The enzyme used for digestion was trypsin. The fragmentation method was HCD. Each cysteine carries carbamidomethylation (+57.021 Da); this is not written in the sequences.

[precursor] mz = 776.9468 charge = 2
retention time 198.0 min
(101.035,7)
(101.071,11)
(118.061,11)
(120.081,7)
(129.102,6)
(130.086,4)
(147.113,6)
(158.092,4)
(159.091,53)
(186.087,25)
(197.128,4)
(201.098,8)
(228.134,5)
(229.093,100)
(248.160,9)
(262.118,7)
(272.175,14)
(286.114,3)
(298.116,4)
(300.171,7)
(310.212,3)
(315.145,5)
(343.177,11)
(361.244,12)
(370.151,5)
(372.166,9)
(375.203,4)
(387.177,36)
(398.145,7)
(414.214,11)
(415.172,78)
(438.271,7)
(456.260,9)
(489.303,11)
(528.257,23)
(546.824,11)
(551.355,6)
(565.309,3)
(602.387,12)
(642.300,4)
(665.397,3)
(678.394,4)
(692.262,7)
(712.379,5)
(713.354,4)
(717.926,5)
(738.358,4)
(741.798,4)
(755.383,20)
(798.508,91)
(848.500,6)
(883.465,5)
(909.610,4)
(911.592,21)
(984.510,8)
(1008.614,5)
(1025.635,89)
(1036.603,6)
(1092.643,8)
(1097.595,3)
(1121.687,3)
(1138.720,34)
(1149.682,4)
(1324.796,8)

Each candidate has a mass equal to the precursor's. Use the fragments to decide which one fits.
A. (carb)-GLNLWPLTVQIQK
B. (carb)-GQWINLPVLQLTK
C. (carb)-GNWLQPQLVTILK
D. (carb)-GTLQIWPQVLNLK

B, that is, (carb)-GQWINLPVLQLTK. b and y ions that find a matching peak: 2 for A, 16 for B, 4 for C and 2 for D.

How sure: 99%
Assignments:
b1 101.035
immonium Q 101.071
y1-H2O 129.102
y1-NH3 130.086
y1 147.113
immonium W 159.091
internal PV 197.128
a2 201.098
internal IN 228.134
b2 229.093
y2 248.160
internal WI-CO 272.175
internal WI 300.171
internal LPV 310.212
internal QW 315.145
y3 361.244
a3 387.177
b3-NH3 398.145
internal WIN 414.214
b3 415.172
internal INLP 438.271
y4 489.303
b4 528.257
internal PVLQL 551.355
y5 602.387
b5 642.300
y12-H2O(2+) 717.926
b6-NH3 738.358
b6 755.383
y7 798.508
y8 911.592
y9-NH3 1008.614
y9 1025.635
y10-NH3 1121.687
y10 1138.720
y11 1324.796